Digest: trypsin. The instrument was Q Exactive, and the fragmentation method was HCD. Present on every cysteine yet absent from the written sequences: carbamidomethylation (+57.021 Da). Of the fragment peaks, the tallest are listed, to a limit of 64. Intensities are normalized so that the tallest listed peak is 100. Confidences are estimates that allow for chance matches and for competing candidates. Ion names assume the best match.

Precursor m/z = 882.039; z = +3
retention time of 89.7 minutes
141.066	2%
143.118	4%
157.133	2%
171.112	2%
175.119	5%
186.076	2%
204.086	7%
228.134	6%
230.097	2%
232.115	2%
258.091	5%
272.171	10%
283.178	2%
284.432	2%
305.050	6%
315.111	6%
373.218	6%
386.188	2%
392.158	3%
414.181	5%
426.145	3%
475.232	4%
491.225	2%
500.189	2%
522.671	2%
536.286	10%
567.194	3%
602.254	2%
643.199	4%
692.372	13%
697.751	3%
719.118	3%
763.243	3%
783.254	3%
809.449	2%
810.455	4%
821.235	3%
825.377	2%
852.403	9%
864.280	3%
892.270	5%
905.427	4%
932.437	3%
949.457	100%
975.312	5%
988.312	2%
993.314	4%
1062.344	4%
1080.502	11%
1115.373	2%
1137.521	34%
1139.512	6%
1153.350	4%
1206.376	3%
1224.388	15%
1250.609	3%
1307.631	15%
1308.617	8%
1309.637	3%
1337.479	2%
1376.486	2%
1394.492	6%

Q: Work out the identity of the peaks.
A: 175.119 y1 +R | 272.171 y2 +P | 373.218 y3 +T | 536.286 y4 +Y | 692.372 y6 +GV | 852.403 y7 +C | 949.457 y8 +P | 475.232 y8^2+ | 1080.502 y9 +M | 1137.521 y10 +G | 1250.609 y11 +L | 1307.631 y12 +G | 821.235 b7 | 892.270 b8 +A | 993.314 b9 +T | 1153.350 b10 +C | 1224.388 b11 +A | 1337.479 b12 +L | 1394.492 b13 +G | 932.437 y8-NH3 | 426.145 b4-H2O | 643.199 b6-H2O | 975.312 b9-H2O | 1206.376 b11-H2O | 1376.486 b13-H2O | 864.280 a8 | 143.118 internal LG-CO | 171.112 internal LG | 228.134 internal GLG | 230.097 internal PC-CO | 258.091 internal PC | 315.111 internal PGC | 414.181 internal PCGV

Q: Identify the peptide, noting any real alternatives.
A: EPGCGCCATCALGLGMPCGVYTPR, 99%

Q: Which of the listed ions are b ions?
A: b7, b8, b9, b10, b11, b12 and b13.

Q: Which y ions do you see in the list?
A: y1, y2, y3, y4, y6, y7, y8, y9, y10, y11 and y12.

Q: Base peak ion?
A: m/z 949.457 = y8; the last 8 residues (PCGVYTPR), charge 1+.

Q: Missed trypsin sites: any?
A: It has none.